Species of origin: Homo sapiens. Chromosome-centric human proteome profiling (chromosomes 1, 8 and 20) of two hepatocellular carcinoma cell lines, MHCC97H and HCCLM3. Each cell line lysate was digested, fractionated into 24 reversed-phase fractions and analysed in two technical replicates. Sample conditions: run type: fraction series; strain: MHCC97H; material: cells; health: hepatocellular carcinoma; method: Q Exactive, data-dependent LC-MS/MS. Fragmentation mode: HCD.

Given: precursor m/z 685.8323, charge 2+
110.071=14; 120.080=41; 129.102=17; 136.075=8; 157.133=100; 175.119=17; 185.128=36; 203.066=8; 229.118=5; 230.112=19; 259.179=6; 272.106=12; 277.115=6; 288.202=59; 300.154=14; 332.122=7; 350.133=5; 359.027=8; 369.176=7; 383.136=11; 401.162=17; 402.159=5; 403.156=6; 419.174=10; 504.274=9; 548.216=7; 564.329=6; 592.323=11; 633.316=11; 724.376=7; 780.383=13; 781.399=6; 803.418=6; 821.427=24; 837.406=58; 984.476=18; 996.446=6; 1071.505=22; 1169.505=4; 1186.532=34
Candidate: AIDSFGFETDLR
Certainty: very high, 99%
Mods: none
Elemental formula: C61H91N15O21
Theoretical neutral mass: 1369.6514 Da
Explained intensity: 70%
From protein: 116 kDa U5 small nuclear ribonucleoprotein component (EFTUD2, Q15029)
Species: Homo sapiens
Observed mass: 1369.650 Da
Residues the ladder does not order: A1-I2, T9-D10
Fragment assignments:
110.071=14 n/a; 120.080=41 F immonium; 129.102=17 n/a; 136.075=8 n/a; 157.133=100 a2; 175.119=17 y1; 185.128=36 b2; 203.066=8 internal DS; 229.118=5 internal ID; 230.112=19 n/a; 259.179=6 n/a; 272.106=12 n/a; 277.115=6 internal FE; 288.202=59 y2; 300.154=14 b3; 332.122=7 internal DSF-18; 350.133=5 internal DSF; 359.027=8 n/a; 369.176=7 b4-18; 383.136=11 n/a; 401.162=17 n/a; 402.159=5 n/a; 403.156=6 n/a; 419.174=10 n/a; 504.274=9 y4; 548.216=7 n/a; 564.329=6 n/a; 592.323=11 n/a; 633.316=11 y5; 724.376=7 n/a; 780.383=13 y6; 781.399=6 n/a; 803.418=6 n/a; 821.427=24 n/a; 837.406=58 y7; 984.476=18 y8; 996.446=6 n/a; 1071.505=22 y9; 1169.505=4 y10-17; 1186.532=34 y10